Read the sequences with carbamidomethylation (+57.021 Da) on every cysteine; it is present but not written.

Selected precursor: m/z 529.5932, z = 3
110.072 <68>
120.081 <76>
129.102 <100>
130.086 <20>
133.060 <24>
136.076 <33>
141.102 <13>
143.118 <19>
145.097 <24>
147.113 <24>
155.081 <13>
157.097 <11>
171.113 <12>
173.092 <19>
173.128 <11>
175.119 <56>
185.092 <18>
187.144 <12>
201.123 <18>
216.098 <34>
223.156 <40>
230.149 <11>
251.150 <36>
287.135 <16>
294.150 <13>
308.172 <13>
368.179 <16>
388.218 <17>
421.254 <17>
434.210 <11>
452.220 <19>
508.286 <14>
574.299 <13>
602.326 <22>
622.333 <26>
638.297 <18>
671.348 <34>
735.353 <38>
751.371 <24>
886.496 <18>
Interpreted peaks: y(1) +K 147.113; y(2) +M(ox) 294.150; y(4) +GT 452.220; y(5) +W 638.297; y(6) +P 735.353; y(6)²⁺ 368.179; b(2) +HI 251.150; b(3) +G 308.172; b(4) +L 421.254; b(5) +S 508.286; b(6) +N 622.333; b(7) +E 751.371; y(1)-H2O 129.102; y(1)-NH3 130.086; y(2)-CH4SO 230.149; y(4)-CH4SO 388.218; y(4)-H2O 434.210; y(5)-CH4SO 574.299; y(6)-CH4SO 671.348; a(2) 223.156; immonium H 110.072
Peptide matches:
- HIGLSNETPWGTM(ox)K [very high]

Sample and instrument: Proteins were digested with trypsin. The peptide ions were fragmented by HCD; the mass spectrometer was Q Exactive.